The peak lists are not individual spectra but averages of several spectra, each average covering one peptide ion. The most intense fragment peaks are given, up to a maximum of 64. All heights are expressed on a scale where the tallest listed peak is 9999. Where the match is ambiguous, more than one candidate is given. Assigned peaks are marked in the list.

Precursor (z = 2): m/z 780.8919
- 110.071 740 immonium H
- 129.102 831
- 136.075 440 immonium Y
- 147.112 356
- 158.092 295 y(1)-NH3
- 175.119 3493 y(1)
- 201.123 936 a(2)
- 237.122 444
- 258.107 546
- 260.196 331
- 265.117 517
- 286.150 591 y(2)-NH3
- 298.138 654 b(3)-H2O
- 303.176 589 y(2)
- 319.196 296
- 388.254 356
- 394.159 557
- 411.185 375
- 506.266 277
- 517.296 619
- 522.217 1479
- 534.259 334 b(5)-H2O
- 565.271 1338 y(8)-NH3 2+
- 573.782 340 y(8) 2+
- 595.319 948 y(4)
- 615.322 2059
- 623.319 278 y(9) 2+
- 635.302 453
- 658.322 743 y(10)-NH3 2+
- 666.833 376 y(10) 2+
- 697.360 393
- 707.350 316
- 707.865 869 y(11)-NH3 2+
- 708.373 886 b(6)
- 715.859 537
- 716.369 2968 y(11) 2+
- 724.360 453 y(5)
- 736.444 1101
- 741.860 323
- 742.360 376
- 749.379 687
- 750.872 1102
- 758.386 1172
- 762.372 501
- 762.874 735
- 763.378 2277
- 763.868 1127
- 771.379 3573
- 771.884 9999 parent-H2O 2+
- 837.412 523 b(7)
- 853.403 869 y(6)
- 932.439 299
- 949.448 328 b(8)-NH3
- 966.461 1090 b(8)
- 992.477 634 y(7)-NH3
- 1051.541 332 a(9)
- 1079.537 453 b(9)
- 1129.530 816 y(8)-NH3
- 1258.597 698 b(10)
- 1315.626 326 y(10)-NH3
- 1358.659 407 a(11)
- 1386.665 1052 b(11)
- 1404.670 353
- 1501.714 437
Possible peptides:
1) EVSVHREEIY[Oxidation]QR [firm, 99%]
Modifications: oxidation on Y10; Calculated mass: 1559.7692 Da; Intensity explained: 58%; Cleavages seen: 10 of 11; Residues whose order the peaks leave open: H5-R6

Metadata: Sample: Escherichia coli. Fragmentation = HCD.